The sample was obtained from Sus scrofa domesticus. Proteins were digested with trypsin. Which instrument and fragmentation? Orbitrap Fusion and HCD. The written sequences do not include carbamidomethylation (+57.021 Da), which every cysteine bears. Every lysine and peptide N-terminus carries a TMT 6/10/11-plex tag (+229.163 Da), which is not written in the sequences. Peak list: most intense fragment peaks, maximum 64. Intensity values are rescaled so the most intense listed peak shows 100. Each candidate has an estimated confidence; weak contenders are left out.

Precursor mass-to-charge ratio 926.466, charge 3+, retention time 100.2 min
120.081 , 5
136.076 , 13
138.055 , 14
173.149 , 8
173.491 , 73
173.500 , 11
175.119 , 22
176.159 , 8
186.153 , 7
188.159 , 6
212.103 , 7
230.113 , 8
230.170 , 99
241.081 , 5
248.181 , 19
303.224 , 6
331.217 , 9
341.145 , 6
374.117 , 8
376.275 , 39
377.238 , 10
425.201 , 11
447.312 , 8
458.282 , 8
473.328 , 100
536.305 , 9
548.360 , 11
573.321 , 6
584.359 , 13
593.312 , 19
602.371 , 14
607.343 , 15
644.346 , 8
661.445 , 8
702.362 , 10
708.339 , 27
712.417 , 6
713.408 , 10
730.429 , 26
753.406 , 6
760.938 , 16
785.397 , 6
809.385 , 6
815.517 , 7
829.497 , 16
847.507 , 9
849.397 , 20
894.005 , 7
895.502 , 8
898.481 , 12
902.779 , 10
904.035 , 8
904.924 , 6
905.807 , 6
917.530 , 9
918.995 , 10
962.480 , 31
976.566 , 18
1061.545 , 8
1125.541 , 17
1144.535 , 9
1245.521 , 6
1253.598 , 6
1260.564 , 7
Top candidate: SQQEM(ox)LYQTQM(ox)TAFVQEPK (very high, 99%)
PTMs: oxidation on M5 and oxidation on M11
Calculated mass: 2776.3817 Da
Bond coverage: 12 of 18
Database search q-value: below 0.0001
Observed mass: 2776.376 Da
Order taken from the database: S1-Q3, T9-A13
Peak identities:
473.328  y2
230.170  cleaved tag
376.275  y1
962.480  b6
730.429  y4
849.397  b5
976.566  y6
1125.541  b7
829.497  y5
602.371  y3
136.076  imm(Y)
584.359  y3-H2O
898.481  b6-CH4SO
702.362  b4
713.408  y4-NH3
1061.545  b7-CH4SO
785.397  b5-CH4SO
1253.598  b8
712.417  y4-H2O
573.321  b3
120.081  imm(F)
Likely interfering peptide: FTDDTFCEACK [z=2] - y2 536.305, b3 593.312, y3 607.343, b4 708.339, b5 809.385, y7 1144.535, b8 1245.521